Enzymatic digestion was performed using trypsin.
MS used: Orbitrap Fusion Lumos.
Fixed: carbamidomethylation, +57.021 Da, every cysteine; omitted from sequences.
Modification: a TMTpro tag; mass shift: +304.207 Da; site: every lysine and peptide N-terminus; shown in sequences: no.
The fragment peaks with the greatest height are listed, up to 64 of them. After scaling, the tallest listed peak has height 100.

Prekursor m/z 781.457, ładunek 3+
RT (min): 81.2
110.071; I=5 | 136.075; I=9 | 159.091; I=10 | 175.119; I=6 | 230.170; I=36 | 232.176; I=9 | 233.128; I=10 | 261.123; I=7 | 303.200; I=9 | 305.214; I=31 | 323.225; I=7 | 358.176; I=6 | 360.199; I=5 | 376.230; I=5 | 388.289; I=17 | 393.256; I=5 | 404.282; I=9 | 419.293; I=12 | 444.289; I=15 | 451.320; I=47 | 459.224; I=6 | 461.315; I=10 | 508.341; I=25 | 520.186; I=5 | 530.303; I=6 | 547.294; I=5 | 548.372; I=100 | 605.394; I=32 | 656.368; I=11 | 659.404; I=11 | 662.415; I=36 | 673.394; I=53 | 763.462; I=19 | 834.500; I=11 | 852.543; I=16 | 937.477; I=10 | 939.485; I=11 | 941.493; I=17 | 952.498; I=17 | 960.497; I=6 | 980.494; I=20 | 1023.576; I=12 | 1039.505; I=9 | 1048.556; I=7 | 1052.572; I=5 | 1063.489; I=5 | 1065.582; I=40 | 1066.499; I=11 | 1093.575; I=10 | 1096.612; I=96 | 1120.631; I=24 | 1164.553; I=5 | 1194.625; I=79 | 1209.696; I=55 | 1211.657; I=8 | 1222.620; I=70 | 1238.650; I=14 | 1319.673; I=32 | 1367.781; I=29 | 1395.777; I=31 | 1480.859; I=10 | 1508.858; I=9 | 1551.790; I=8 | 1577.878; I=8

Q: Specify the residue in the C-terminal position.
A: Lysine, written K.

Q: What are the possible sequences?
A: KDEDLWISAQPK
Confidence: high

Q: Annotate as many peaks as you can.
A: immonium W at 159.091; whole tag at 305.214; y1 at 451.320; y2 at 548.372; y3-NH3 at 659.404; y5 at 834.500; b2 at 852.543; b4 at 1096.612; b5 at 1209.696; a6 at 1367.781; b6 at 1395.777; a7 at 1480.859; b7 at 1508.858; b8-H2O at 1577.878